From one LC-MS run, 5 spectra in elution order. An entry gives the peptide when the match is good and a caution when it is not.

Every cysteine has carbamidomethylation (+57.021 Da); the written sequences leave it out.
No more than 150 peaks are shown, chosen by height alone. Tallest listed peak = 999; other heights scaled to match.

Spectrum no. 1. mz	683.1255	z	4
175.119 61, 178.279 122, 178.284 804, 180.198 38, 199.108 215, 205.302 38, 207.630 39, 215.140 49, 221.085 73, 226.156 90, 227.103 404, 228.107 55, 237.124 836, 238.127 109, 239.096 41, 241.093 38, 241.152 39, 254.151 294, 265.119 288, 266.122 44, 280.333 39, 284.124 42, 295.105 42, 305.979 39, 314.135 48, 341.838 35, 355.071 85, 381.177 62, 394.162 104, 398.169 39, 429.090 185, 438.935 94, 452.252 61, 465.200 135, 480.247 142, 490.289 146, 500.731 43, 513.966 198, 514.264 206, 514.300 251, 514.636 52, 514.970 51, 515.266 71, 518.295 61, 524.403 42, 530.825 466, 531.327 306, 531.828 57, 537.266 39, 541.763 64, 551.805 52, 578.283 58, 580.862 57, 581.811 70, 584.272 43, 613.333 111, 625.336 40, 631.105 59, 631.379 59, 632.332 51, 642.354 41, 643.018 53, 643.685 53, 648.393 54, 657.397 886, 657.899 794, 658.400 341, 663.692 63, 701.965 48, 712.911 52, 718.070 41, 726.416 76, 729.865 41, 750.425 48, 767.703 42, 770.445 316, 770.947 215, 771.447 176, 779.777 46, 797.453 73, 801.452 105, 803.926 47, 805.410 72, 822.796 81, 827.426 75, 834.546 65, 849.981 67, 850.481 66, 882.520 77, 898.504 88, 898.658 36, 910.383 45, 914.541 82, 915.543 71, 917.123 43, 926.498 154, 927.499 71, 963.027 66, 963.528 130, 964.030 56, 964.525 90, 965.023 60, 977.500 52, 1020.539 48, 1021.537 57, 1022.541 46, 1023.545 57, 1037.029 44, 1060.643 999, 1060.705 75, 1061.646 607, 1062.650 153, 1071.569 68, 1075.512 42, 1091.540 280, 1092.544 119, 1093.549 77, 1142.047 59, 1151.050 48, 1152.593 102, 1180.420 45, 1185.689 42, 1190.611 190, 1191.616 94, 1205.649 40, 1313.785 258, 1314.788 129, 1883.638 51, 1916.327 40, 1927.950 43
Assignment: TYEAIVKGDNVPEPGVPESFKVLIK
Estimated confidence: probable
Formula: C126H201N29O38
Matched intensity: 64%
Backbone bonds with an ion: 11 of 24
Residues whose order the peaks leave open: T1-Y2, V6-K7, G8-D9, P12-E13, P14-V16, P17-E18, S19-K25
Labelled peaks: PE-28 internal = 199.108 | PE internal = 227.103 | PE internal M+1 = 228.107 | a2 = 237.124 | a2 M+1 = 238.127 | PGV internal = 254.151 | b2 = 265.119 | b2 M+1 = 266.122 | EPG internal = 284.124 | PES internal = 314.135 | PEPG internal = 381.177 | b3 = 394.162 | b4 = 465.200 | b9-18(2+) = 480.247 | y14(3+) = 513.966 | y14(3+) M+1 = 514.300 | y14(3+) M+2 = 514.636 | y14(3+) M+3 = 514.970 | y9(2+) = 530.825 | y9(2+) M+1 = 531.327 | y9(2+) M+2 = 531.828 | b10-18(2+) = 537.266 | b5 = 578.283 | y18(3+) = 642.354 | y12-18(2+) = 648.393 | y12(2+) = 657.397 | y12(2+) M+1 = 657.899 | y12(2+) M+2 = 658.400 | y13-18(2+) = 712.911 | y20(3+) = 718.070 | y14(2+) = 770.445 | y14(2+) M+1 = 770.947 | y14(2+) M+2 = 771.447 | y7 = 834.546 | y18(2+) = 963.027 | y18(2+) M+1 = 963.528 | y18(2+) M+2 = 964.030 | y18(2+) M+3 = 964.525 | b9 = 977.500 | y9 = 1060.643 | y9 M+1 = 1061.646 | y9 M+2 = 1062.650 | b10 = 1091.540 | b10 M+1 = 1092.544 | b10 M+2 = 1093.549 | b11 = 1190.611 | b11 M+1 = 1191.616 | y12 = 1313.785 | y12 M+1 = 1314.788

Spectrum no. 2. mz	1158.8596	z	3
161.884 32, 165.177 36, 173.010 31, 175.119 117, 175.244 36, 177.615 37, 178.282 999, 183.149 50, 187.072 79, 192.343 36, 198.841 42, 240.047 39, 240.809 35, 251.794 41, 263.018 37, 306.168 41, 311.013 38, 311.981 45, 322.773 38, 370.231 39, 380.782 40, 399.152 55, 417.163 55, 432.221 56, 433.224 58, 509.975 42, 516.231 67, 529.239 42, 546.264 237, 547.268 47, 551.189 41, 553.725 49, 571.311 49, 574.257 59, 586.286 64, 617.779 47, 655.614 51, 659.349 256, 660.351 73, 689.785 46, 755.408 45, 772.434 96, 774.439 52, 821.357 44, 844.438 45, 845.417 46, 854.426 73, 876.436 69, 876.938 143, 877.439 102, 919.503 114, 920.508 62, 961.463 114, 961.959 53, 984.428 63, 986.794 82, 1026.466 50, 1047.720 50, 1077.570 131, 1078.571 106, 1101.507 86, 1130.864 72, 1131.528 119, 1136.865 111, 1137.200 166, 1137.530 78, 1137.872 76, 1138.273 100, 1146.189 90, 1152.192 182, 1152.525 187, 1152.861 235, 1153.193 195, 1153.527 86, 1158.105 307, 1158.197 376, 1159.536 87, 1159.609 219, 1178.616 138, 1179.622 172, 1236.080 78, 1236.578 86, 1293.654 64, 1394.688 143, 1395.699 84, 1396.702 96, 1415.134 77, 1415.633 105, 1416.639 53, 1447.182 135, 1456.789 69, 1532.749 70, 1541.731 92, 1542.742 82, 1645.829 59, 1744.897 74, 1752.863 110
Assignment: ETGEVKDHDVFM[Oxidation]GDFPIM[Oxidation]TDTGTFIINGAER
Estimated confidence: probable
Formula: C150H228N38O53S2
Matched intensity: 32%
Backbone bonds with an ion: 14 of 30
Residues whose order the peaks leave open: E1-E4, K6-F15, P16-I17, G22-T23, G28-E30
Labelled peaks: y1 = 175.119 | b4-18 = 399.152 | b4 = 417.163 | y4 = 432.221 | b5 = 516.231 | y5-17 = 529.239 | y5 = 546.264 | y5 M+1 = 547.268 | PIM[Oxidation]TD internal = 574.257 | y6 = 659.349 | y6 M+1 = 660.351 | y7-17 = 755.408 | y7 = 772.434 | y16-64(2+) = 844.438 | y16(2+) = 876.436 | y16(2+) M+1 = 876.938 | y16(2+) M+2 = 877.439 | y8 = 919.503 | y8 M+1 = 920.508 | y10 = 1077.570 | y10 M+1 = 1078.571 | precursor-64(3+) = 1137.530 | precursor-64(3+) M+1 = 1137.872 | y11 = 1178.616 | y11 M+1 = 1179.622 | y12 = 1293.654 | y13 = 1394.688 | y13 M+1 = 1395.699 | y13 M+2 = 1396.702 | y14 = 1541.731 | y14 M+1 = 1542.742

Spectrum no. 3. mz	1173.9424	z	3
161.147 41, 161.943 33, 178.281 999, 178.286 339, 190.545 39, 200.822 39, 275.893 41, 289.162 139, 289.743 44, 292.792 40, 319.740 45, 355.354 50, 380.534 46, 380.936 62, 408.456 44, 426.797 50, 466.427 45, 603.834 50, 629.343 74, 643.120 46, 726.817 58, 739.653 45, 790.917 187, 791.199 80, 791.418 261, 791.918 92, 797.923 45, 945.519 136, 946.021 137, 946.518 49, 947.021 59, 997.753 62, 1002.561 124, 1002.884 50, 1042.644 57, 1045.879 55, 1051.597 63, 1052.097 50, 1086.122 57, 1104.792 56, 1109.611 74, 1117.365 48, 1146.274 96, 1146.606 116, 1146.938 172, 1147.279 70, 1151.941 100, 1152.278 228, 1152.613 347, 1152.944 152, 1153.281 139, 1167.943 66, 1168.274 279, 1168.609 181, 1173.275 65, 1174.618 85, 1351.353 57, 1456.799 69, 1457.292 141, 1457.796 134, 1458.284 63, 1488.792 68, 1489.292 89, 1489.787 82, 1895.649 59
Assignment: no confident match

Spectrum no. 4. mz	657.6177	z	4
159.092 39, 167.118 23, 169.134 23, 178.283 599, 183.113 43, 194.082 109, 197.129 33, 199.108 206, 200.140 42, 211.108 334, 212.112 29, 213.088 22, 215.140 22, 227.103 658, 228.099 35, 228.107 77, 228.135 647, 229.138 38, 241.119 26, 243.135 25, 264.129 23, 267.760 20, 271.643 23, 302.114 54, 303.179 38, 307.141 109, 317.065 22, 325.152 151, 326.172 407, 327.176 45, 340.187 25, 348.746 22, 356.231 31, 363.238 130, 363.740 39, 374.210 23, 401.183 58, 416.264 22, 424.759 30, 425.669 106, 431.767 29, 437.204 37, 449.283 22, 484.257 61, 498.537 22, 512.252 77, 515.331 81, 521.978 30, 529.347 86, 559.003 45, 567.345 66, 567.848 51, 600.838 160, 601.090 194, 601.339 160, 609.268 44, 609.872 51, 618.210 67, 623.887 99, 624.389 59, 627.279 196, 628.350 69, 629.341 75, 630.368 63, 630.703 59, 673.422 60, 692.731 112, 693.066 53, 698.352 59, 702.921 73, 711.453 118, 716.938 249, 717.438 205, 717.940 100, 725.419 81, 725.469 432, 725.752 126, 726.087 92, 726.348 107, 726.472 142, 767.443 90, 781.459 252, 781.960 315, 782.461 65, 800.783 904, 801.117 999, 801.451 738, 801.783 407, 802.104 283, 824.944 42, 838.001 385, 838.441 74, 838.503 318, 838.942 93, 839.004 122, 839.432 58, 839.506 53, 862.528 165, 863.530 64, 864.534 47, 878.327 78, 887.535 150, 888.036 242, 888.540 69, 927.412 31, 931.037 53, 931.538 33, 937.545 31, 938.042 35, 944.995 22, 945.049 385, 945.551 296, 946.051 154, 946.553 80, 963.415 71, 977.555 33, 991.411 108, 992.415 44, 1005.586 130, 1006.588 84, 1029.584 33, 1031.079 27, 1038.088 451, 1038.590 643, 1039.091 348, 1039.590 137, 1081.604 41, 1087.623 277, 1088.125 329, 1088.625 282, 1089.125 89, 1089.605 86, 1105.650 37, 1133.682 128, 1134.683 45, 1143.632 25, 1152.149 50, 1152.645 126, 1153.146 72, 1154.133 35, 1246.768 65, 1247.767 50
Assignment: VQPEVWDVLESVIREHPVLLNR
Estimated confidence: probable
Formula: C119H191N33O34
Matched intensity: 65%
Backbone bonds with an ion: 16 of 21
Residues whose order the peaks leave open: V1-Q2, P17-V18, L19-R22
Labelled peaks: immonium W = 159.092 | a2 = 200.140 | b2-17 = 211.108 | b2-17 M+1 = 212.112 | b2 = 228.135 | b2 M+1 = 229.138 | y6(2+) = 356.231 | y10(3+) = 416.264 | y7(2+) = 424.759 | b4-17 = 437.204 | y11(3+) = 449.283 | y4 = 515.331 | y14(3+) = 559.003 | y9(2+) = 567.345 | y9(2+) M+1 = 567.848 | y20(4+) = 600.838 | y20(4+) M+1 = 601.090 | y20(4+) M+2 = 601.339 | y10(2+) = 623.887 | y10(2+) M+1 = 624.389 | y16(3+) = 630.368 | y16(3+) M+1 = 630.703 | y11(2+) = 673.422 | y6 = 711.453 | y12(2+) = 716.938 | y12(2+) M+1 = 717.438 | y12(2+) M+2 = 717.940 | y18(3+) = 725.419 | y18(3+) M+1 = 725.752 | y18(3+) M+2 = 726.087 | y13(2+) = 781.459 | y13(2+) M+1 = 781.960 | y13(2+) M+2 = 782.461 | y20(3+) = 800.783 | y20(3+) M+1 = 801.117 | y20(3+) M+2 = 801.451 | y20(3+) M+3 = 801.783 | y14(2+) = 838.001 | y14(2+) M+1 = 838.503 | y14(2+) M+2 = 839.004 | y14(2+) M+3 = 839.506 | y15(2+) = 887.535 | y15(2+) M+1 = 888.036 | y15(2+) M+2 = 888.540 | y16(2+) = 945.049 | y16(2+) M+1 = 945.551 | y16(2+) M+2 = 946.051 | y16(2+) M+3 = 946.553 | y8 = 977.555 | y17-17(2+) = 1029.584 | y17(2+) = 1038.088 | y17(2+) M+1 = 1038.590 | y17(2+) M+2 = 1039.091 | y17(2+) M+3 = 1039.590 | y18(2+) = 1087.623 | y18(2+) M+1 = 1088.125 | y18(2+) M+2 = 1088.625 | y18(2+) M+3 = 1089.125 | y9 = 1133.682 | y9 M+1 = 1134.683 | y19-17(2+) = 1143.632 | y19(2+) = 1152.149 | y19(2+) M+1 = 1152.645 | y19(2+) M+2 = 1153.146 | y10 = 1246.768 | y10 M+1 = 1247.767

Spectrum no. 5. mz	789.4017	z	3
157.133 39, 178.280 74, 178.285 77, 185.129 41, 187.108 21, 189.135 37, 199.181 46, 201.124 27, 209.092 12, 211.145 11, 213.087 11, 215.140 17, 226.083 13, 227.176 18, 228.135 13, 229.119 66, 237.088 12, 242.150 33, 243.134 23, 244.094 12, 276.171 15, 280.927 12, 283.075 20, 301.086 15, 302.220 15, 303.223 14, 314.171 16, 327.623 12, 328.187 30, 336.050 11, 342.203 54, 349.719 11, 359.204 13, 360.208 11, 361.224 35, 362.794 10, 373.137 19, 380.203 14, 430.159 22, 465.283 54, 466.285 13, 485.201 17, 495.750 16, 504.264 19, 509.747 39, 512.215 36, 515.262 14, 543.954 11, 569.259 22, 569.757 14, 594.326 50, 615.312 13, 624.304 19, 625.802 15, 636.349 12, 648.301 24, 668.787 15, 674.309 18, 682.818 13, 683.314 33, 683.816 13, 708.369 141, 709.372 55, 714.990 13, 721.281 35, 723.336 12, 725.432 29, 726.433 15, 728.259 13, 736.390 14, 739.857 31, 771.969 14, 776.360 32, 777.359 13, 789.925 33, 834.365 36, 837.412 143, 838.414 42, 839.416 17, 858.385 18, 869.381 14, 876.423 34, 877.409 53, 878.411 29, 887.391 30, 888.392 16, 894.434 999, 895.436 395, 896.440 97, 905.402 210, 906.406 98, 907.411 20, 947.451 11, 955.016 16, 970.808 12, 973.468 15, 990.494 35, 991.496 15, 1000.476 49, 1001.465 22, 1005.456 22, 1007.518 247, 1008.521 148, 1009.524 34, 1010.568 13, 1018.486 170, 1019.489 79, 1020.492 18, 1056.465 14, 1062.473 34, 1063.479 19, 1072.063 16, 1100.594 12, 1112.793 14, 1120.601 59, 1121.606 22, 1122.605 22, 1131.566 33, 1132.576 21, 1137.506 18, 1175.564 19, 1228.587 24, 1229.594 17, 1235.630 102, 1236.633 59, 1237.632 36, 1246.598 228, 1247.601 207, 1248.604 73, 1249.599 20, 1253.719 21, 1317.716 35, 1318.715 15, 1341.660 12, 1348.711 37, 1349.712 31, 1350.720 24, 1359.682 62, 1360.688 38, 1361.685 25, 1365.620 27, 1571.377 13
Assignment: no reliable match

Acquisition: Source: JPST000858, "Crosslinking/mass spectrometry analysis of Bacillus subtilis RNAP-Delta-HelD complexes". Recorded for this sample: organism: Bacillus subtilis; material: purified RNA polymerase complex; genotype: RNAP from helD and rpoE (delta) deletion strain; treatment: delta added; extract: SEC-enriched crosslinked peptides; fraction: SEC fraction 5. The protease here was trypsin. The experiment used Orbitrap Fusion Lumos as its mass spectrometer.